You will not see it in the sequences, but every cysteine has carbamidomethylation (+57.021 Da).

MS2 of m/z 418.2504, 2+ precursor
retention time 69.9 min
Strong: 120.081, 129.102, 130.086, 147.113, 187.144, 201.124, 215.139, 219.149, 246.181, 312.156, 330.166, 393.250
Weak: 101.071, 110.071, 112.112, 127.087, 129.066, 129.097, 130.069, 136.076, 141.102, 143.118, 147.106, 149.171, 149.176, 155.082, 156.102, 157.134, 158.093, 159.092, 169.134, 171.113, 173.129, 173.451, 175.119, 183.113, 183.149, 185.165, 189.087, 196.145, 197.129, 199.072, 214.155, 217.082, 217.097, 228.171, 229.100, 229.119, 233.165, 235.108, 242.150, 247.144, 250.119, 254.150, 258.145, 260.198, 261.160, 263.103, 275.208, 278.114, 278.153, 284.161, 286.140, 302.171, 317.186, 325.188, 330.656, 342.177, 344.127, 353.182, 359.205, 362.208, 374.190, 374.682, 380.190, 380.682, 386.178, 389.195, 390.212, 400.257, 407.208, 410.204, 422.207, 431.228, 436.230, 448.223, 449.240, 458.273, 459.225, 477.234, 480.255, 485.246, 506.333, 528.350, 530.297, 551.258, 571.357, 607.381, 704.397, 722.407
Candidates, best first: {"IDTIFVK": "99%"}
Modified residues: none; Calculated mass: 834.4851 Da; Cleavages seen: 6 of 6; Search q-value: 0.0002; Protein: peptidylprolyl isomerase (HMPREF0397_1431, D5RDZ6); Organism: Fusobacterium nucleatum; Residues the ladder does not order: none
Explained peaks:
mz,ion
120.08,imm(F)
129.10,y1-H2O
130.09,y1-NH3
147.11,y1
187.14,internal-TI-CO
189.09,internal-DT-CO
197.13,internal-TI-H2O
199.07,internal-DT-H2O
201.12,a2
215.14,internal-TI
217.08,internal-DT
219.15,internal-FV-CO
228.17,y2-H2O
229.12,b2
233.17,internal-IF-CO
246.18,y2
247.14,internal-FV
261.16,internal-IF
302.17,a3
312.16,b3-H2O
330.17,b3
362.21,internal-TIF
393.25,y3
477.23,internal-DTIF
506.33,y4
607.38,y5
704.40,y6-H2O
722.41,y6

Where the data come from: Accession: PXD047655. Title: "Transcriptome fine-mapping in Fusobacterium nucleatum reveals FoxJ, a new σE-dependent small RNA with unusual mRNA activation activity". Sample origin: Fusobacterium nucleatum subsp. nucleatum ATCC 23726. Conditions of this sample: strain: ATCC 23726; material: cells; genome: NZ_CP028109.1. The protease used was trypsin. The fragmentation method was HCD, and the measurements were made on Orbitrap Fusion.